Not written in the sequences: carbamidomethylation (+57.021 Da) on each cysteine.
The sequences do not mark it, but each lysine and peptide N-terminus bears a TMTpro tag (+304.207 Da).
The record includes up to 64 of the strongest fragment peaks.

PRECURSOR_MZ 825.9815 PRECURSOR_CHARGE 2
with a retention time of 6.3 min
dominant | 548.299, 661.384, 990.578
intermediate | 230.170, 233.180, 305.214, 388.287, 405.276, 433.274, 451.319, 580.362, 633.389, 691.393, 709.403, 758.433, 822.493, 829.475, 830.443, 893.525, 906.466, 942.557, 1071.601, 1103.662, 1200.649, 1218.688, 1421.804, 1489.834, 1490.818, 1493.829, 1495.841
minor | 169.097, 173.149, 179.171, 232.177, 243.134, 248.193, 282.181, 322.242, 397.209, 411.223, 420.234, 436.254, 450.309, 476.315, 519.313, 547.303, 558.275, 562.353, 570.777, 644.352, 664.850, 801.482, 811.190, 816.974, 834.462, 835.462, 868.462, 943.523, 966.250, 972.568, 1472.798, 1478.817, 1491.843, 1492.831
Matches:
1. QDLPALEEK (0.99)
Mods: only the fixed ones; Formula: C61[13C]14H125N13[15N]4O23; Precursor mass error: -0.1 ppm; Matched intensity: 74%; Backbone bonds with an ion: 8 of 8; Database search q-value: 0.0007; From protein: Heat shock 70 kDa protein 4 (HSPA4, P34932); Position in protein: 186-194; Neutral mass: 1649.948 Da
Assignments: {"169.10": "int PA", "243.13": "int LE", "282.18": "int LPA", "305.21": "cleaved tag", "397.21": "int DLPA", "405.28": "a1+", "411.22": "int PALE", "433.27": "b1+", "451.32": "y1+", "548.30": "b2+", "562.35": "y2-H2O+", "580.36": "y2+", "633.39": "a3+", "644.35": "b3-NH3+", "661.38": "b3+", "691.39": "y3-H2O+", "709.40": "y3+", "758.43": "b4+", "801.48": "a5+", "816.97": "prec-H2O++", "822.49": "y4+", "829.48": "b5+", "893.53": "y5+", "942.56": "b6+", "972.57": "y6-H2O+", "990.58": "y6+", "1071.60": "b7+", "1103.66": "y7+", "1200.65": "b8+", "1218.69": "y8+"}

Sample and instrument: The sample was obtained from Homo sapiens. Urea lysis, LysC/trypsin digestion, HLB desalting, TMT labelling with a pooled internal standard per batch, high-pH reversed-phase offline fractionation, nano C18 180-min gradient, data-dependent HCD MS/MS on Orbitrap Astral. Experimental condition: run type: fraction series; material: spinal cord tissue; extract: high-pH reversed-phase peptide fraction; fraction: 62. Proteolysis: trypsin. Peptides were fragmented with HCD and the spectra were recorded on Orbitrap Astral.